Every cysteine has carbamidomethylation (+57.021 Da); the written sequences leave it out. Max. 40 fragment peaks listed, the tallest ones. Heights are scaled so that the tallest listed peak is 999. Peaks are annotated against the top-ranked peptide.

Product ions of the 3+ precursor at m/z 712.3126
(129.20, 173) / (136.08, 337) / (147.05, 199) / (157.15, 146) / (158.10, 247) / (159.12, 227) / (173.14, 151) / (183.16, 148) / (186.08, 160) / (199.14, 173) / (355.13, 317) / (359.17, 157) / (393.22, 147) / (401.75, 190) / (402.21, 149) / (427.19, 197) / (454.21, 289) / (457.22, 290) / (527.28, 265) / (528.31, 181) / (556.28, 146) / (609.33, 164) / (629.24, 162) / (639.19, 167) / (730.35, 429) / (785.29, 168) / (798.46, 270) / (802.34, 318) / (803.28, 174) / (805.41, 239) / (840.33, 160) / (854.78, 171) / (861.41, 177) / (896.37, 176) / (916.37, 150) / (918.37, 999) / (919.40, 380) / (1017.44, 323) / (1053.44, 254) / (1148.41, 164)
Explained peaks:
147.05,y1 +K
457.22,y3 +FY
629.24,y5 +GD
730.35,y6 +T
861.41,y7 +M
918.37,y8 +G
1017.44,y9 +V
1148.41,y10 +M
798.46,y14++
186.08,b2 +NA
840.33,b8
609.33,b11++ +M[+15.9949]MV
158.10,a2
639.19,b6 or y11-H2O++
136.08,imm Y
919.40,y8 13C
Proposed sequence: NAPEQVSNM[+15.9949]MVGMTGDFYK (70%) or NAPEQVSNMM[+15.9949]VGMTGDFYK (30%)
The peaks do not settle the modification site.
From protein: Nitroreductase (Tery_2657, Q111H3)
Residues: 96-114
Measured neutral mass: 2133.916 Da

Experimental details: The sample is from Trichodesmium erythraeum IMS101. Proteins were digested with trypsin. Spectrometer: Orbitrap Fusion. The fragment scans are low resolution (about ±0.5 m/z).